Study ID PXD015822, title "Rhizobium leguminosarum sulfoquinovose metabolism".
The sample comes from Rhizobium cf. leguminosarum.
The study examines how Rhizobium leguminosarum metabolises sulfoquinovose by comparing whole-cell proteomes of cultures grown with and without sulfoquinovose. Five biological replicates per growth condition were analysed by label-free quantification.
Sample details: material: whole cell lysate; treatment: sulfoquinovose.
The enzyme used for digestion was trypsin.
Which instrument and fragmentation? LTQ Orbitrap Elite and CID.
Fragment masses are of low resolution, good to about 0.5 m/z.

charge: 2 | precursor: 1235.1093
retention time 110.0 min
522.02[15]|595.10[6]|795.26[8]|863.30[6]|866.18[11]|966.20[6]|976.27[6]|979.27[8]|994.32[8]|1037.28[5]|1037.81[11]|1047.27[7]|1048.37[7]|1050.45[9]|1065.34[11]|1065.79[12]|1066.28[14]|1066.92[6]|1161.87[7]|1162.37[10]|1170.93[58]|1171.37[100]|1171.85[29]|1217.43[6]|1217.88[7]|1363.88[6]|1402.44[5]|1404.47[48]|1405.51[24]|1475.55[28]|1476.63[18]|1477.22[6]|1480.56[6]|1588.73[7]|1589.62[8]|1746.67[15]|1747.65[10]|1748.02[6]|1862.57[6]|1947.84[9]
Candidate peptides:
  GAPLGPDDGTIAPWAALAC[+57.0215]LPYDK, secure
Formula: C112H169N27O34S
Theoretical neutral mass: 2468.2046 Da
Precursor mass error: -0.2 ppm
Backbone bonds with an ion: 13 of 23
Neutral mass: 2468.204 Da
Stretches of unproven order: G1-A2, P3-L4, P6-D8, G9-T10, W14-A15, C19-L20, P21-K24
Matched peaks: y_4 at 522.02 | y_6 at 795.26 | b_10-H2O at 863.30 | y_7 at 866.18 | a_11 at 966.20 | b_11-H2O at 976.27 | y_8 at 979.27 | b_11 at 994.32 | y_19^2 at 1037.81 | b_12-H2O at 1047.27 | b_12-NH3 at 1048.37 | y_9 at 1050.45 | b_12 at 1065.34 | y_20^2 at 1066.28 | b_13 at 1162.37 | y_22^2 at 1171.37 | b_15-NH3 at 1402.44 | y_12 at 1404.47 | y_12+i at 1405.51 | y_13 at 1475.55 | y_13+i at 1476.63 | y_14 at 1588.73 | y_14+i at 1589.62 | y_16 at 1746.67 | y_16+i at 1747.65 | b_20 at 1947.84